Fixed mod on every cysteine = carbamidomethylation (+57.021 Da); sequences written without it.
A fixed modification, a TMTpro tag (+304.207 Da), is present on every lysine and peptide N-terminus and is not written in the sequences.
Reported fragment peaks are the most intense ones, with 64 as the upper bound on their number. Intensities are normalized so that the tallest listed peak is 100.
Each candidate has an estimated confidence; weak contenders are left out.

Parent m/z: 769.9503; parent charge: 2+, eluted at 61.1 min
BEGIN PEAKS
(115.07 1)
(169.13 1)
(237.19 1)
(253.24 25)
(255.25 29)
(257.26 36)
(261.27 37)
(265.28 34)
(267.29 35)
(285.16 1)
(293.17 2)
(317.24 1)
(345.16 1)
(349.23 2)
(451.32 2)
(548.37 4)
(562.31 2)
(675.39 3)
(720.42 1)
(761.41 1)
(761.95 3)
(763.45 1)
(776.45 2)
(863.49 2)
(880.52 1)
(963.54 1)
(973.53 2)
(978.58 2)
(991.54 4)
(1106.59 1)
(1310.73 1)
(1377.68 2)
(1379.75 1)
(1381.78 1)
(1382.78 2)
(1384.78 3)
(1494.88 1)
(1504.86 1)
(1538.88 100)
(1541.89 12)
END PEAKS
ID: QEITSQPK (0.80)
Precursor neutral mass: 1537.886 Da
Interpreted peaks:
- y1, 451.32
- y2, 548.37
- y4, 763.45
- b2, 562.31
- b3, 675.39
- b4, 776.45
- b5, 863.49
- b6, 991.54
- b6-H2O, 973.53
- a6, 963.54

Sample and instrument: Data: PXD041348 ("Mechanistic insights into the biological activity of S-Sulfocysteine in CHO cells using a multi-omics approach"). Sample organism: Cricetulus griseus. Recorded for this sample: run type: fraction series; strain: CHO-K1 GS; material: cells; extract: tryptic peptides, high pH reversed-phase fraction; fraction: fraction 2. The digestion used trypsin. Recorded on timsTOF Pro.